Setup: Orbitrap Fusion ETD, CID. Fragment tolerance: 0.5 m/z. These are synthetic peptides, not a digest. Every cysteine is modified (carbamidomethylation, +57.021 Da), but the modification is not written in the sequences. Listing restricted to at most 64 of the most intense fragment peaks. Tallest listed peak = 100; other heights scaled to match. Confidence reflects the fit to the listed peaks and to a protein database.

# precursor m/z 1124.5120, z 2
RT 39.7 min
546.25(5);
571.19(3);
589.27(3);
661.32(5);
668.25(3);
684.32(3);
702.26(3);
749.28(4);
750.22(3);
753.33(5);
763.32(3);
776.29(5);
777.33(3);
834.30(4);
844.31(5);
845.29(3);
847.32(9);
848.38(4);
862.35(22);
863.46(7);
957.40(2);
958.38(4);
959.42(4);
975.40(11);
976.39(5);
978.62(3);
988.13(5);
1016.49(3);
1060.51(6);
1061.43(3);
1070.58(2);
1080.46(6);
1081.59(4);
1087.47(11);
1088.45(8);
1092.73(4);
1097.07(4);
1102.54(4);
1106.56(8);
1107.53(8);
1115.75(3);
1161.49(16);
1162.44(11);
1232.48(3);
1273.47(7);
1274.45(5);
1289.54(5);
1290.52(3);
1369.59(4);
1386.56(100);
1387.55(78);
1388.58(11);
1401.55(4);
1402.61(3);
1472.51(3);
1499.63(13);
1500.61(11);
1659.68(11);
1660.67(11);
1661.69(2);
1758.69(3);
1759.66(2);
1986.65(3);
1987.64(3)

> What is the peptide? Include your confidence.
#1 LCSEVCLPGAWQADDNAVSR, probability 0.99

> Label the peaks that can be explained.
546.25	y5
571.19	b5-H2O
589.27	b5
661.32	y6
749.28	b6
776.29	y7
777.33	y7 isotope
834.30	a7
844.31	b7-H2O
847.32	y8
848.38	y8 isotope
862.35	b7
863.46	b7 isotope
957.40	y9-H2O
958.38	y9-NH3
959.42	b8
975.40	y9
976.39	y9 isotope
988.13	y18++
1016.49	b9
1087.47	b10
1088.45	b10 isotope
1161.49	y10
1162.44	y10 isotope
1232.48	y11
1273.47	b11
1274.45	b11 isotope
1289.54	y12
1290.52	y12 isotope
1369.59	y13-NH3
1386.56	y13
1387.55	y13 isotope
1401.55	b12
1402.61	b12 isotope
1472.51	b13
1499.63	y14
1500.61	y14 isotope
1659.68	y15
1660.67	y15 isotope
1758.69	y16
1759.66	y16 isotope